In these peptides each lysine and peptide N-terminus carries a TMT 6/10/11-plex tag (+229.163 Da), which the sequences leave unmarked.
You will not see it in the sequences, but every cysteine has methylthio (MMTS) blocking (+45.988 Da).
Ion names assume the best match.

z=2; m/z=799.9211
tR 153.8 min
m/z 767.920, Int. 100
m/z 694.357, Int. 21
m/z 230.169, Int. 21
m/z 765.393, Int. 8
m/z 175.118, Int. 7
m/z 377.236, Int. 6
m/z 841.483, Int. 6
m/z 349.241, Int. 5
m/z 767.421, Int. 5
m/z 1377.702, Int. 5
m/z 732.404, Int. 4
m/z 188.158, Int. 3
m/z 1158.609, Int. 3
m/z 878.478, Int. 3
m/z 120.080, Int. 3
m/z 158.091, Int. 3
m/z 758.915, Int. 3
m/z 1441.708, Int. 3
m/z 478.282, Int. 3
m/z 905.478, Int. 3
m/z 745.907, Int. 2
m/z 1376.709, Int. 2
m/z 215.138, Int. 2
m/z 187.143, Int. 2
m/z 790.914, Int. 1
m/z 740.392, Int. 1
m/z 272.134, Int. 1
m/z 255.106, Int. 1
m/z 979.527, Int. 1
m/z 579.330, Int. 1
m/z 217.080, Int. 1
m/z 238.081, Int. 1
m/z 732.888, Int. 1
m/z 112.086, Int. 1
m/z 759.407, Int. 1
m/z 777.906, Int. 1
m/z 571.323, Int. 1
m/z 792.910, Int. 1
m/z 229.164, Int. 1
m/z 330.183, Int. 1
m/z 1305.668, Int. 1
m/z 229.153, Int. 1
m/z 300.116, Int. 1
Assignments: precursor-CH4SO 2+ 767.920; b4 694.357; tag ion 230.169; b5 765.393; y1 175.118; b1 377.236; y8-CH4SO 841.483; a1 349.241; y11-CH4SO 1158.609; b6 878.478; imm. F 120.080; y1-NH3 158.091; b2 478.282; y8 905.478; precursor-H2O 2+ 790.914; y2-NH3 272.134; b7 979.527; b3 579.330; imm. R-NH3 112.086
Match: FTTDAITLAM(+15.99)NR (confidence 99%)
Modified residues: oxidation on M10; Matched intensity: 81%; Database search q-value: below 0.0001; Residues whose order the peaks leave open: L8-N11

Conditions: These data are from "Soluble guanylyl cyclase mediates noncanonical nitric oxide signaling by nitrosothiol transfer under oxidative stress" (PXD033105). Organisms in this study: Mus musculus and Rattus norvegicus. Protein digestion was performed with trypsin. The mass spectrometer was Q Exactive HF.